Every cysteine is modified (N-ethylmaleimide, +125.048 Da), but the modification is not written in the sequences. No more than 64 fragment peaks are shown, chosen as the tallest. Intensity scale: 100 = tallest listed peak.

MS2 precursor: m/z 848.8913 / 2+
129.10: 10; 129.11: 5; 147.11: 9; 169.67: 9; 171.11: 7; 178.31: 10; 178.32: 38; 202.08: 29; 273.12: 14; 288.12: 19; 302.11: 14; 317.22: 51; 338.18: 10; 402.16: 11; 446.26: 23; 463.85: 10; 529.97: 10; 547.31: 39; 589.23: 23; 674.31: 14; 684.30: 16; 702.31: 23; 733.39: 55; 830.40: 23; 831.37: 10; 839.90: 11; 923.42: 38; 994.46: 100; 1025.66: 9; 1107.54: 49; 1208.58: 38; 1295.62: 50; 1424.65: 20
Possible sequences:
  SNAESTLANDENLYR (99%)
Modifications: none
Precursor error: -1.2 ppm
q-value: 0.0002
Matched peaks: 129.11 -> R immonium; 202.08 -> b2; 273.12 -> b3; 288.12 -> int AES; 338.18 -> y2; 402.16 -> b4; 923.42 -> y7; 994.46 -> y8; 1107.54 -> y9; 1208.58 -> y10; 1295.62 -> y11; 1424.65 -> y12

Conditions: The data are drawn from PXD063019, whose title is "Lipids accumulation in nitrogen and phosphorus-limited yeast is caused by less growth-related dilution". Species in the dataset: Yarrowia lipolytica and Rhodotorula toruloides. Sample details: strain: IFO0880; material: cells; method: label-free data-dependent acquisition, Orbitrap Fusion Lumos. Protease used: trypsin. Fragment ions were generated by HCD.